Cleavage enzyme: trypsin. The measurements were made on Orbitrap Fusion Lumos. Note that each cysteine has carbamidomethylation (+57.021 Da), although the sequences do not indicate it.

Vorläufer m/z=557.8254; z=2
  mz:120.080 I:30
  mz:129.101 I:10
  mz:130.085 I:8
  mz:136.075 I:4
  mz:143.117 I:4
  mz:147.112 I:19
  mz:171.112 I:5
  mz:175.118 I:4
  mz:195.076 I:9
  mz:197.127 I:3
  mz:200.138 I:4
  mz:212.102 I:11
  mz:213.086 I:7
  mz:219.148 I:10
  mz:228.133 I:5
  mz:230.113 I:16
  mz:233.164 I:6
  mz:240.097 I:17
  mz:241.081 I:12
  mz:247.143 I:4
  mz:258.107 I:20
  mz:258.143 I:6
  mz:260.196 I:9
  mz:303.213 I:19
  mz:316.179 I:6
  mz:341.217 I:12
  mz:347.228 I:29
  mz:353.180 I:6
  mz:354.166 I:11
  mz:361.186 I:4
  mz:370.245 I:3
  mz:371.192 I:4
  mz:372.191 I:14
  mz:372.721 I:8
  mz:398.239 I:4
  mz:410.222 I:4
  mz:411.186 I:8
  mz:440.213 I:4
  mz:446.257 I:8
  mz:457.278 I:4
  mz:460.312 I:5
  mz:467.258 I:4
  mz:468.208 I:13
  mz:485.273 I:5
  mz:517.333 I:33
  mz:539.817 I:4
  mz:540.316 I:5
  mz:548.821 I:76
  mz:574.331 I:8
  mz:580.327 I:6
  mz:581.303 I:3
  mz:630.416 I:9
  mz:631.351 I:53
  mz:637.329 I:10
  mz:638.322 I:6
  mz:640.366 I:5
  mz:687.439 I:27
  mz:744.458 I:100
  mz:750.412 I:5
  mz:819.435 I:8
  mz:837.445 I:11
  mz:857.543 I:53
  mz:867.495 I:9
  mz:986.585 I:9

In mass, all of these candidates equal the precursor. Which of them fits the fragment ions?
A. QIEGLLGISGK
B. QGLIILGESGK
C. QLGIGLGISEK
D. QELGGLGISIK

Best fit: D

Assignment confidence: 99%
Fragment annotation: 147.112 y1, 260.196 y2, 347.228 y3, 460.312 y4, 517.333 y5, 630.416 y6, 687.439 y7, 744.458 y8, 857.543 y9, 986.585 y10, 258.107 b2, 371.192 b3, 129.101 y1-H2O, 130.085 y1-NH3, 240.097 b2-H2O, 241.081 b2-NH3, 353.180 b3-H2O, 354.166 b3-NH3, 411.186 b4-NH3, 468.208 b5-NH3, 637.329 b7-H2O, 750.412 b8-H2O, 837.445 b9-H2O, 230.113 a2, 548.821 prec-H2O++, 143.117 int(LG-CO), 171.112 int(LG), 228.133 int(LGG), 258.143 int(GIS), 341.217 int(LGGL)